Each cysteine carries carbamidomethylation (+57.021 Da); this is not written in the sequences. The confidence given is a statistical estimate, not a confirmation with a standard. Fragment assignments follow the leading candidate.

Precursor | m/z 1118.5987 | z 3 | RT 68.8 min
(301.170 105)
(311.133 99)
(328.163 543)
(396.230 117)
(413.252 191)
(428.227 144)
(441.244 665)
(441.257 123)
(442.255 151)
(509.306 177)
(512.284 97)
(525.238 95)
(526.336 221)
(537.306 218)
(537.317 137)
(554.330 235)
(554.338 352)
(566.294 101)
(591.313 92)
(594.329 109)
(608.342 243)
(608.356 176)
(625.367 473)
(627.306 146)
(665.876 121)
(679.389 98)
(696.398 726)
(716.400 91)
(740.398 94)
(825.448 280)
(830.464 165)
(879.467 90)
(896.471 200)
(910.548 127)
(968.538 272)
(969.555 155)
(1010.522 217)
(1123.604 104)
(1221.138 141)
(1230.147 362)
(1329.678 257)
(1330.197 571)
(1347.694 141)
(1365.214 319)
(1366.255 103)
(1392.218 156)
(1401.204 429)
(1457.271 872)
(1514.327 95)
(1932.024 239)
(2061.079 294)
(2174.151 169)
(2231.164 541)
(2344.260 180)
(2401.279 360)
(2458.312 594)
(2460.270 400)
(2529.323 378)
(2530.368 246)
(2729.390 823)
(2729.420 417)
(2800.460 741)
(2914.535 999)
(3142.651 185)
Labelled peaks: y4 at 428.23, y10 at 968.54, y17++ at 830.46, y20 at 1932.02, y21 at 2061.08, y22 at 2174.15, y23 at 2231.16, y24 at 2344.26, y25 at 2401.28, y26 at 2458.31, y27 at 2529.32, y28++ at 1329.68, y29 at 2729.42, y29++ at 1365.21, y30 at 2800.46, y31++ at 1457.27, b3 at 328.16, b4 at 441.24, b5 at 554.33, b6 at 625.37, b7 at 696.40, b8 at 825.45, b9 at 896.47, b11 at 1010.52, b12 at 1123.60, y26-NH3++ at 1221.14, y30-NH3++ at 1392.22, b3-NH3 at 311.13, b5-NH3 at 537.31, b6-NH3 at 608.34, b7-NH3 at 679.39, b9-NH3 at 879.47, a4 at 413.25, a5 at 526.34
Sequences that fit:
  NVNIIAAEAGGLGIESGQSAATTFLGTLGVLHGSK, 90%
Mods: none; Chemical formula: C146H241N41O49; Bonds covered: 16 of 34; Protein match: Tryptophan synthase beta chain (trpB, A0A3M7TJA0); Residues: 253-287; Organism: Chryseobacterium nematophagum; Measured neutral mass: 3352.774 Da; Residues whose order the peaks leave open: N1-N3, S16-Q18, S19-L25, G26-L31, H32-K35

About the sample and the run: Source species: Chryseobacterium nematophagum. Sample details: material: culture supernatant (secreted proteins); time: overnight culture; extract: TCA precipitation. Peptides were produced with trypsin as the protease. Measurements were performed with timsTOF HT as the instrument.